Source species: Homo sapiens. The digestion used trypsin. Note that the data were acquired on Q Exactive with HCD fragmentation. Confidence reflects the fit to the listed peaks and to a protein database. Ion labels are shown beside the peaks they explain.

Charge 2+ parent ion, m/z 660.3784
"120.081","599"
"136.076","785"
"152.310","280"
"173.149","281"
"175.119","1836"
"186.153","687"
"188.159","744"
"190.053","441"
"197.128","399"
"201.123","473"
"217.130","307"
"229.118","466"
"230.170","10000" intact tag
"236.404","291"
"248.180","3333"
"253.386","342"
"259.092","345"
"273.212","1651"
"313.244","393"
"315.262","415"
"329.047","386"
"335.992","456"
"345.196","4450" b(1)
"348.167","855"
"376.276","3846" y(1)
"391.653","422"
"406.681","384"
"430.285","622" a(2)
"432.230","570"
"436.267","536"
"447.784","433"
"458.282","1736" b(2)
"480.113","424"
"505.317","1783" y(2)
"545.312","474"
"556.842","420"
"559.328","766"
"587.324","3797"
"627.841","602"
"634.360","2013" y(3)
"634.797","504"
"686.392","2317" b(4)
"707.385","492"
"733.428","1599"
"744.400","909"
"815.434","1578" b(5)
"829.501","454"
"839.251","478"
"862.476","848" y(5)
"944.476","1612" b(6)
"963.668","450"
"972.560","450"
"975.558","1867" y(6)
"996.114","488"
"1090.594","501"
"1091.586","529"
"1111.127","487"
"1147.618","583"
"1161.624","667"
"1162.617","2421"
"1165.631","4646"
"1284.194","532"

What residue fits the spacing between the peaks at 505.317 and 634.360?
Peak-to-peak difference 129.043; matches glutamate (E), residue mass 129.043.

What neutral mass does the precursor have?
With 1.00728 as the proton mass, (m/z − 1.00728) × 2 = 1318.742 Da.

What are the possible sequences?
#1 (tmt)-DILDEEK(tmt) 0.95

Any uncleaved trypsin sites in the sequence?
No site was missed.